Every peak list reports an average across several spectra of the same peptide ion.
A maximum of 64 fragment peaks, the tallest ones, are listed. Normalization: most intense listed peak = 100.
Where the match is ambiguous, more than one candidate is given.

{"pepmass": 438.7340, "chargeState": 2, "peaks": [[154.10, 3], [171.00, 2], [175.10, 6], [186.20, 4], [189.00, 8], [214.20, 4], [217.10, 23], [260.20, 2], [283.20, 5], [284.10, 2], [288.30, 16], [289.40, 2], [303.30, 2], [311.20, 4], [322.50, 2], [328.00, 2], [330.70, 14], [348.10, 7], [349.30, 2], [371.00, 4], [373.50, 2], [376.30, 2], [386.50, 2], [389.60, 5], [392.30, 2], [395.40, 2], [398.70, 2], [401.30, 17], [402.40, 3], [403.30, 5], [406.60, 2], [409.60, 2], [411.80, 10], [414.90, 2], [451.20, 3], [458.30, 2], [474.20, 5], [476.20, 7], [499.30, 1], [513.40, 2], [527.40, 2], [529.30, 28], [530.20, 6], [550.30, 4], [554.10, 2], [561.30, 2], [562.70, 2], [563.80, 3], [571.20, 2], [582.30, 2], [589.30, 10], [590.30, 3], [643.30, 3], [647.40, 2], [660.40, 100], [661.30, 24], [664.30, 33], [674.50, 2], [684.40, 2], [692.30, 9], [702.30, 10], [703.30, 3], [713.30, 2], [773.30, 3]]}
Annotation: 175.10 (y1); 288.30 (y2); 401.30 (y3); 529.30 (y4); 660.40 (y5); 330.70 (y5++); 217.10 (b2); 348.10 (b3); 476.20 (b4); 589.30 (b5); 702.30 (b6); 643.30 (y5-NH3); 571.20 (b5-H2O); 684.40 (b6-H2O); 189.00 (a2); 402.40 (y3 isotope); 530.20 (y4 isotope); 590.30 (b5 isotope); 661.30 (y5 isotope); 703.30 (b6 isotope)
Candidate sequences:
  SEMQIIR | almost certain, 99%
Mods: none
Chemical formula: C36H65N11O12S
Calculated monoisotopic mass: 875.4535 Da
Bond coverage: 5 of 6

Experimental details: The sample comes from Escherichia coli. Dissociation method: CID. Expect fragment mass errors of up to 0.5 m/z.